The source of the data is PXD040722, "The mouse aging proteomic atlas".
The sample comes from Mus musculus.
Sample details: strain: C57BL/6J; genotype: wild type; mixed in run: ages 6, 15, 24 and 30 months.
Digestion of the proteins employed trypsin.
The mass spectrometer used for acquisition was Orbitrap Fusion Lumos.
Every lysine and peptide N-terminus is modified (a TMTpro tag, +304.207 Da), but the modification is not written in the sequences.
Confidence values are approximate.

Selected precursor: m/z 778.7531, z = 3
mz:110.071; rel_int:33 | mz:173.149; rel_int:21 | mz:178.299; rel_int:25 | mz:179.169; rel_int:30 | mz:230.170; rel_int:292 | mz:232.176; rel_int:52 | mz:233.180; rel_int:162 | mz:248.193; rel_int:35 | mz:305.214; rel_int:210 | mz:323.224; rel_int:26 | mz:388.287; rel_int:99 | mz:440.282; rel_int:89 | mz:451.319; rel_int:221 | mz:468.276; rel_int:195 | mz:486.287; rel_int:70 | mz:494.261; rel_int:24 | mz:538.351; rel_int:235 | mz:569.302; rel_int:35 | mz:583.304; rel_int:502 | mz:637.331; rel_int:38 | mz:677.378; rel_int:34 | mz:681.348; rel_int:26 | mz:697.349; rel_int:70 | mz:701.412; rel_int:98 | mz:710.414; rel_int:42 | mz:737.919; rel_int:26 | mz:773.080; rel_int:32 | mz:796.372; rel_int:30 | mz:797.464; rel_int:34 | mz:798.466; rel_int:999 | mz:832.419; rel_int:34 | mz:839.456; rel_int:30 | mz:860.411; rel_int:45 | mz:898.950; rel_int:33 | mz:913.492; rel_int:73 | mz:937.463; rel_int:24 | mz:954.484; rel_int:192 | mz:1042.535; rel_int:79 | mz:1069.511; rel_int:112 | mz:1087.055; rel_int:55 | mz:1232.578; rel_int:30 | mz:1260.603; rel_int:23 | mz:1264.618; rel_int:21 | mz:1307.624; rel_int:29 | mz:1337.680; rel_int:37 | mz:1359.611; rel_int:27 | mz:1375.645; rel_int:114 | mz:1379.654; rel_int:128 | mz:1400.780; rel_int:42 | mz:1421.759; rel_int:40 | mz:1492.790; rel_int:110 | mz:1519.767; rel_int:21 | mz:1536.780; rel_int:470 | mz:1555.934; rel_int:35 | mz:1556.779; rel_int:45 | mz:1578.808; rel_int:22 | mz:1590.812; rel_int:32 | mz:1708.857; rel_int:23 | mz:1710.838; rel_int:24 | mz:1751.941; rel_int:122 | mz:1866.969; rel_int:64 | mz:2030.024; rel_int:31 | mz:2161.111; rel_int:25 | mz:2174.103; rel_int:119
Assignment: YN(+0.98)NYKEDPYSK - 99%
Theoretical neutral mass: 2333.2361 Da; Mass error: +0.6 ppm; Matched intensity: 61%; Backbone bonds with an ion: 10 of 10; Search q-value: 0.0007; Source protein: Phospholipase B-like 1 (Plbd1, Q8VCI0); Protein's organism: Mus musculus; Residues the ladder does not order: none
Explained peaks:
305.214  cleaved tag
440.282  a1
451.319  y1
468.276  b1
538.351  y2
583.304  b2
677.378  int(KED)
697.349  b3
701.412  y3
710.414  int(NYK)
737.919  y7++
773.080  precursor-NH3+++
798.466  y4
832.419  a4
839.456  int(NYKE)
860.411  b4
898.950  b9++
913.492  y5
1042.535  y6
1421.759  b6
1536.780  b7
1751.941  y9
1866.969  y10